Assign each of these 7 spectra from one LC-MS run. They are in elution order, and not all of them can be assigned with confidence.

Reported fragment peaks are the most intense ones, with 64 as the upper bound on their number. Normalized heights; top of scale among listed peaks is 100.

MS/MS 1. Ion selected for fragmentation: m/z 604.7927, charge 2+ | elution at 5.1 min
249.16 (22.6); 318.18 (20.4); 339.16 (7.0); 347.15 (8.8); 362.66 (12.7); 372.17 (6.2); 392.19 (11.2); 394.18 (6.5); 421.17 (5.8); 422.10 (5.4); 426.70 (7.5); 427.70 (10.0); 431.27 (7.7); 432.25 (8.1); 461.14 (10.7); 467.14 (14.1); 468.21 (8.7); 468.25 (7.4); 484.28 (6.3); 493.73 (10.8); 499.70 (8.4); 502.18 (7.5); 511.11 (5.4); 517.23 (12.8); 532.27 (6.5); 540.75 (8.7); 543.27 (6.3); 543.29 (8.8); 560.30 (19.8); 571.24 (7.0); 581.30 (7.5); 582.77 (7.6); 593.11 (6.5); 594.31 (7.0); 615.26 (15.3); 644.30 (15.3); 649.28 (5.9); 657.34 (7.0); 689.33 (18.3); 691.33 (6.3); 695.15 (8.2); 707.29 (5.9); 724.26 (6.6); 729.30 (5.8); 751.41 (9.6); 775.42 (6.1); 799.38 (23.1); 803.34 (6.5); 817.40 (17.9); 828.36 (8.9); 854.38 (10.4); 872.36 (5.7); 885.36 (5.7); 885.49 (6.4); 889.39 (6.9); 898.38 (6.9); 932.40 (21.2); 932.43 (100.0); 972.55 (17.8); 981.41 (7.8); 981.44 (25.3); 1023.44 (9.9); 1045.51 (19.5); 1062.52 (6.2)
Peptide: no reliable match

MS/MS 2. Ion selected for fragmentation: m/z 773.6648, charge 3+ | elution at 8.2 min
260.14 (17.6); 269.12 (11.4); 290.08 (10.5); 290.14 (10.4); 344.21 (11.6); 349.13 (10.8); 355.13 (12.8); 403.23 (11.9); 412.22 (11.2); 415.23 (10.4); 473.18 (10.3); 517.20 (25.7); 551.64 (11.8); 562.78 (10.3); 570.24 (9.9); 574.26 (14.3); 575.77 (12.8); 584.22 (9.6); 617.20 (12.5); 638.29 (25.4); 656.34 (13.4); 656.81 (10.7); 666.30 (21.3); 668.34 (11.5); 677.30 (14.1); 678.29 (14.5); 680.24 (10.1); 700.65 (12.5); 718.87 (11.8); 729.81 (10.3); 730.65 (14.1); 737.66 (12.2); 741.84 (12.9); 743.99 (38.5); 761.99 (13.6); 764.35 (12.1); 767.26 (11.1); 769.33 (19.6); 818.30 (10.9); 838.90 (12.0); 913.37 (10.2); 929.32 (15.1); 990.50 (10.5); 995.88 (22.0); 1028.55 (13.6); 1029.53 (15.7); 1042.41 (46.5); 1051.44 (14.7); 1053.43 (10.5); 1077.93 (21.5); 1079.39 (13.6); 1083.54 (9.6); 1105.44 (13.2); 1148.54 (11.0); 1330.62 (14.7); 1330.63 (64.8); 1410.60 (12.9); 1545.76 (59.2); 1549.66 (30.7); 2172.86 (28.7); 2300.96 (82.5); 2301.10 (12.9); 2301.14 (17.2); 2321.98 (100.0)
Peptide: EC(cam)C(cam)H(cam)GDLLEC(cam)ADDRAELAK, 25% / EC(cam)C(cam)HGD(cam)LLEC(cam)ADDRAELAK, 10% / none of these, 65%
Too few site-determining ions to place the modification firmly.
Fragment assignments (first sequence): 290.08: b2, 344.21: y6^2, 677.30: y17^3, 730.65: y18^3, 929.32: b7, 1042.41: b8, 1051.44: b17^2, 1077.93: b18-H2O^2, 1148.54: y10, 2172.86: b18

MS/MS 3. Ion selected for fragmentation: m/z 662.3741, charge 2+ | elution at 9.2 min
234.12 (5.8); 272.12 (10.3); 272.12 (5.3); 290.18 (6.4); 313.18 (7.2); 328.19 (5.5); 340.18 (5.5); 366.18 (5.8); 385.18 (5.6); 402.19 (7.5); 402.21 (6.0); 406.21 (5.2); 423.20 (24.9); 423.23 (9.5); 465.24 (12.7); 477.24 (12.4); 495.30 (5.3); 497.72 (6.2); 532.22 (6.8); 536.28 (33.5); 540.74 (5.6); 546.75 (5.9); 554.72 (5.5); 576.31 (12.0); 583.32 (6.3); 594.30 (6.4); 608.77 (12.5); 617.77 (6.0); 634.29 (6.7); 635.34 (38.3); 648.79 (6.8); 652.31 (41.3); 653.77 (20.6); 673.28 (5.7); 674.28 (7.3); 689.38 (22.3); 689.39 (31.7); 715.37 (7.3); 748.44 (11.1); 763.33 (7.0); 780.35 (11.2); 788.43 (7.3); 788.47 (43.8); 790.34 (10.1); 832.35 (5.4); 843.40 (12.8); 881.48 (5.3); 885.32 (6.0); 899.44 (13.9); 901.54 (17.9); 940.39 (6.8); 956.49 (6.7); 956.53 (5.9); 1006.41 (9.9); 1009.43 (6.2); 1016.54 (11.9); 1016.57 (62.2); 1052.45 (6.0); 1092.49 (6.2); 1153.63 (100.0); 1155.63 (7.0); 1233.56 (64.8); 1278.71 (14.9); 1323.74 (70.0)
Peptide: (cam)-IHDIVLVGGSTR, 65% / (cam)-IHDLVLVGGSTR, 20% / none of these, 15%
Mass alone cannot separate the I and L versions.
Fragment assignments (first sequence): 402.21: y4-H2O, 423.20: b3, 465.24: HDIV internal, 477.24: y5, 536.28: b4, 576.31: y6, 635.34: b5, 689.39: y7, 748.44: b6, 788.47: y8, 901.54: y9, 1016.57: y10, 1153.63: y11, 1323.74: prec

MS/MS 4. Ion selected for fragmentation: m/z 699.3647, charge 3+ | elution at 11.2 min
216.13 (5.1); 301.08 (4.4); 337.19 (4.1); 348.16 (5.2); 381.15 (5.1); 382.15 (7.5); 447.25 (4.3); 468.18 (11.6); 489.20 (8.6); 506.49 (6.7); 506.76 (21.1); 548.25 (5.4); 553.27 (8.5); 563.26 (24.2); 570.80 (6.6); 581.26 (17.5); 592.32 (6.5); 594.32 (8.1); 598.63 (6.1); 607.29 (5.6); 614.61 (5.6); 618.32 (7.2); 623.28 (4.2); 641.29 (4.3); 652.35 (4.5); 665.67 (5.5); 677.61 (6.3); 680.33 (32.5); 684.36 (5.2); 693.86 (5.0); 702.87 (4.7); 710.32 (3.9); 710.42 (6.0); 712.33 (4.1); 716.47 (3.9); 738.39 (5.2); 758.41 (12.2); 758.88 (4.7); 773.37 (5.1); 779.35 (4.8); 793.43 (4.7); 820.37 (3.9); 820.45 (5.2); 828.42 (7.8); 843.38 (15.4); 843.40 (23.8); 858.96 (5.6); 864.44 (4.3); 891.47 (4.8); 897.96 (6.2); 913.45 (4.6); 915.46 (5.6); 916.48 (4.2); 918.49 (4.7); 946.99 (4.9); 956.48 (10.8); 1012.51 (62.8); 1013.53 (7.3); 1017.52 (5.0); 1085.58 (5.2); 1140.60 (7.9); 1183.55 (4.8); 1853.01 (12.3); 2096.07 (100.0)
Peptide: (cam)-GEHSIVYLKPSYAFGSVGK, 55% / GEH(cam)SIVYLKPSYAFGSVGK, 15% / none of these, 30%
Too few site-determining ions to place the modification firmly.
Fragment assignments (first sequence): 348.16: PSY internal, 381.15: b3, 447.25: y5, 468.18: b4, 506.76: y10^2, 553.27: a5, 563.26: b5-H2O, 570.80: y11^2, 581.26: b5, 594.32: y6, 623.28: PSYAFG internal, 680.33: b6, 758.41: y14^2, 828.42: y8, 843.40: b7, 915.46: y9, 918.49: y17-NH3^2, 946.99: b17^2, 956.48: b8, 1012.51: y10, 1140.60: y11, 1853.01: y17, 2096.07: prec

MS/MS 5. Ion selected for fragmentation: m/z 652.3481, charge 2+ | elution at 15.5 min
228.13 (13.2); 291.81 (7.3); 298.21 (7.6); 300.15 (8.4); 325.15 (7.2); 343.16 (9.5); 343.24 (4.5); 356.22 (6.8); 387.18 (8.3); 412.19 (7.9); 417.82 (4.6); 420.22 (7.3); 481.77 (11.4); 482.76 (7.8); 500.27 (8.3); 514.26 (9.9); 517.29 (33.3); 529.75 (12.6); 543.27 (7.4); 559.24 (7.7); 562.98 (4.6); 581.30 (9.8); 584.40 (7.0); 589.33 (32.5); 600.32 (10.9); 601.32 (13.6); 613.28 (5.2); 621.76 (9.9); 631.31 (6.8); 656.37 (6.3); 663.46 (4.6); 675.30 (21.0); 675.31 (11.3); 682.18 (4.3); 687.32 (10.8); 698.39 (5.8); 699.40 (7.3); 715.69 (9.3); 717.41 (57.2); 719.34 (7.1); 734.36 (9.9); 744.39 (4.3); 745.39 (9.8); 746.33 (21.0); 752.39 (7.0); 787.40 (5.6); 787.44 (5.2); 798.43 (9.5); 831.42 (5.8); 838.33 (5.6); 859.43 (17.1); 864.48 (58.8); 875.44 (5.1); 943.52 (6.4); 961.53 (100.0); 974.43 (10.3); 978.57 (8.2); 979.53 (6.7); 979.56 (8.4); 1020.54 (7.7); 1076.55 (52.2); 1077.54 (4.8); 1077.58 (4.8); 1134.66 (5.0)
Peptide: (cam)-GIDPFSLDALAK, 35% / none of these, 65%
Fragment assignments: 228.13: b2, 300.15: LDA internal, 325.15: b3-H2O, 343.16: b3, 387.18: SLDA internal, 500.27: y5-NH3, 517.29: y5, 699.40: y7-H2O, 717.41: y7, 787.40: b7, 864.48: y8, 943.52: y9-H2O, 961.53: y9, 1076.55: y10

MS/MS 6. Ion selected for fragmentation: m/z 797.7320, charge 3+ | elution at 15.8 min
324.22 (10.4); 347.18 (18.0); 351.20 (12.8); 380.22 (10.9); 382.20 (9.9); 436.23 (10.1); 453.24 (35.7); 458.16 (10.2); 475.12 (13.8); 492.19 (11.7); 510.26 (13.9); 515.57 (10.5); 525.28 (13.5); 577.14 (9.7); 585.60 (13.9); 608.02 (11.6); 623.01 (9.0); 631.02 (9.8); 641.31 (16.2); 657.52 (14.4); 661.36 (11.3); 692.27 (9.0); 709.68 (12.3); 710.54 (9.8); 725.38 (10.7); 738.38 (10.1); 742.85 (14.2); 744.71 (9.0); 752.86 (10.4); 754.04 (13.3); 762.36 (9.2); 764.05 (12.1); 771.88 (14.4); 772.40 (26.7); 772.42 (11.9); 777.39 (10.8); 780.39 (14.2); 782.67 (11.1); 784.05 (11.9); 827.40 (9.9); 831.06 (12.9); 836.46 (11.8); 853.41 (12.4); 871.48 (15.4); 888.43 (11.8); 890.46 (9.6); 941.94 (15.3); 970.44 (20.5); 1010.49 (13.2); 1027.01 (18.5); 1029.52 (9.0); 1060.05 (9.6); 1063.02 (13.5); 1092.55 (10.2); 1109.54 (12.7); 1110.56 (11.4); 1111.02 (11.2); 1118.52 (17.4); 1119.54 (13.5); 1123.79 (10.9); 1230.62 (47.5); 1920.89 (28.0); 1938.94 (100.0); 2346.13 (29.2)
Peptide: KGPAVGIDLGTTYSC(cam)VGVFQHGK, 65% / none of these, 35%
Fragment assignments: 641.31: y11^2, 762.36: y14-NH3^2, 772.40: y7, 827.40: y15^2, 871.48: y8, 1010.49: y19-H2O^2, 1118.52: y10, 1920.89: y18-H2O, 1938.94: y18

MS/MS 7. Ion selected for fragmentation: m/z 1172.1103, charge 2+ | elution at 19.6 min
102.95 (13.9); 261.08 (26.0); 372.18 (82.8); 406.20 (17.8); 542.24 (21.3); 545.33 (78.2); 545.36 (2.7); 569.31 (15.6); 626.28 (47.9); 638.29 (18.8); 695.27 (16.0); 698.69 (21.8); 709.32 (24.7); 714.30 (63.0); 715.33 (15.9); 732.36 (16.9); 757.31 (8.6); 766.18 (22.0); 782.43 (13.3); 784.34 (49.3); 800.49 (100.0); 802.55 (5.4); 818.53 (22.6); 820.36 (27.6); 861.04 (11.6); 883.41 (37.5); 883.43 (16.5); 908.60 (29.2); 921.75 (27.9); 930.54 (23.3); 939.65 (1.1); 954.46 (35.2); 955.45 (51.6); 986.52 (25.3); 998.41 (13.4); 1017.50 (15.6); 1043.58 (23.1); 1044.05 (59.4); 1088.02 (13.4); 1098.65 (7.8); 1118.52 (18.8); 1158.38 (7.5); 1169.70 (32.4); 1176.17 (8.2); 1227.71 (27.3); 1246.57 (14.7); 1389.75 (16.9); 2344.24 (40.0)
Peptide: (cam)-SINPDEAVAYGAAVQAAILIGDK, 40% / none of these, 60%
Fragment assignments: 372.18: b3, 545.33: y5, 784.34: b7, 800.49: y8, 883.41: b8, 954.46: b9, 986.52: y20^2, 1098.65: y11, 1169.70: y12, 1389.75: y14

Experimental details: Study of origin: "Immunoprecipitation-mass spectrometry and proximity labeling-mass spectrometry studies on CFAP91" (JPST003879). The sample comes from Mus musculus. Conditions of this sample: method: nanoLC-MS/MS, timsTOF Pro. The proteins had been digested by trypsin.